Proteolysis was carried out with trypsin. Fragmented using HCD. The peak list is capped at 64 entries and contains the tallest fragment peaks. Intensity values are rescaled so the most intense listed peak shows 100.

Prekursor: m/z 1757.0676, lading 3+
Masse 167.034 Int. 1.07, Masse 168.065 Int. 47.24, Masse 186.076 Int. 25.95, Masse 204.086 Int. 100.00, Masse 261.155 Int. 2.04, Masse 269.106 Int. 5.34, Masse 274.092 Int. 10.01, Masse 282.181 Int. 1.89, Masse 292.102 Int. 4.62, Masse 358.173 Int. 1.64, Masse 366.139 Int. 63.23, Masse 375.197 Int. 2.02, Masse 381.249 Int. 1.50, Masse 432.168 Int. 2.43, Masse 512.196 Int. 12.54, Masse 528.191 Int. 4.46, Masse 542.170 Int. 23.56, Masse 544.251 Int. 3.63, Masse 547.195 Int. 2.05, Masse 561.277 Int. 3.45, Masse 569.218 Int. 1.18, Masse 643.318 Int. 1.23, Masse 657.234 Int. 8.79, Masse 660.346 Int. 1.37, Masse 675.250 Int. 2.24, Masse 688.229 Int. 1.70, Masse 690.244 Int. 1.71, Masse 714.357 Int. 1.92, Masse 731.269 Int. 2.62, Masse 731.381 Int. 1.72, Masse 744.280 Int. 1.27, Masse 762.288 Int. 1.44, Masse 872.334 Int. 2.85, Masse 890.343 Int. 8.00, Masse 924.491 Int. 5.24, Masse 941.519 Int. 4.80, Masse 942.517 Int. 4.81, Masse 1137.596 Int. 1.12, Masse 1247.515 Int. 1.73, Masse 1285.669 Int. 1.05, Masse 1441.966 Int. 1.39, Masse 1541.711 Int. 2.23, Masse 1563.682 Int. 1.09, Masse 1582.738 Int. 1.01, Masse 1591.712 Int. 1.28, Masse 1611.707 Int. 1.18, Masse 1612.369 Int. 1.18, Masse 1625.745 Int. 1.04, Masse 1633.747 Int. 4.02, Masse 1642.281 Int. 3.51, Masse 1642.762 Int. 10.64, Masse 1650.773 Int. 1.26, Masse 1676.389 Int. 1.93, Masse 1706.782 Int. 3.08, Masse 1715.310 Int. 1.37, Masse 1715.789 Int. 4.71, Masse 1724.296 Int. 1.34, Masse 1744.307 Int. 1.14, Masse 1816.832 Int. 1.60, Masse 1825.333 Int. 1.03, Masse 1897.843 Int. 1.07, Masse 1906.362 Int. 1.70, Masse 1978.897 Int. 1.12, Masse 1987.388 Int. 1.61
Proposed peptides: unknown
Measured neutral mass: 5268.181 Da